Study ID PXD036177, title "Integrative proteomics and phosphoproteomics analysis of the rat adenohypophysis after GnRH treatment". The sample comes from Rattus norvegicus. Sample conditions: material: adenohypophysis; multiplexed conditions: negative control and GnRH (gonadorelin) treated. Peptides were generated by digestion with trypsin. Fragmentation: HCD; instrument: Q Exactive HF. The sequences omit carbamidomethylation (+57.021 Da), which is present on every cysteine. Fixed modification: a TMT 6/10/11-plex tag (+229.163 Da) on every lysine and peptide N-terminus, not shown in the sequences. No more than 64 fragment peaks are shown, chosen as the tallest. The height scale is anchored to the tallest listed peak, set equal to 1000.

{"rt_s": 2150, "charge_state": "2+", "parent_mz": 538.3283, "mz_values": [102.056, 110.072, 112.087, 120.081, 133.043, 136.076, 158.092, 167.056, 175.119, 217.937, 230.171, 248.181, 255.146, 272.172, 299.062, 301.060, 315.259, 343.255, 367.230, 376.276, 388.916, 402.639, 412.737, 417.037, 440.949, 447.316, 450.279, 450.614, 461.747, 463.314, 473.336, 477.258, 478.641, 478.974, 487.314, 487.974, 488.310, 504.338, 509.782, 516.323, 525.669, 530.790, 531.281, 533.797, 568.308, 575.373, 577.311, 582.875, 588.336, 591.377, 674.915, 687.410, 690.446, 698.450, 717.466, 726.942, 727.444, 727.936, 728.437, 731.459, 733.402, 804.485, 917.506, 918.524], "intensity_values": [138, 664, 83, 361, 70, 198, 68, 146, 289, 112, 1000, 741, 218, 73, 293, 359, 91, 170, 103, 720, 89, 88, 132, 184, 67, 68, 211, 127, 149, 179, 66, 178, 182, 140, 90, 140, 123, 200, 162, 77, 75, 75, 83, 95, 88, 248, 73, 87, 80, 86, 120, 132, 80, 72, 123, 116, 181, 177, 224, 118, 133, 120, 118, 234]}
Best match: IFTVNPR (very likely, 90%)
PTMs: only the fixed ones
Chemical formula: C47[13C]4H83N12[15N]O12
Monoisotopic mass: 1074.6389 Da
Mass error: +3.0 ppm
Share of listed intensity explained: 24%
Backbone bonds with an ion: 5 of 6
Protein match: phosphatidate phosphatase (Lpin3, A0A8I6AUU1)
Protein positions: 787-793
Organism: Rattus norvegicus
Measured neutral mass: 1074.642 Da
Order not shown by the fragments: F2-T3
Assigned peaks: imm(R-NH3) (112.09) | imm(F) (120.08) | y1-NH3+ (158.09) | y1+ (175.12) | intact tag (230.17) | y2-NH3+ (255.15) | y2+ (272.17) | a1+ (315.26) | b1+ (343.26) | b3+ (591.38) | b4+ (690.45) | y6+ (733.40) | b5+ (804.49)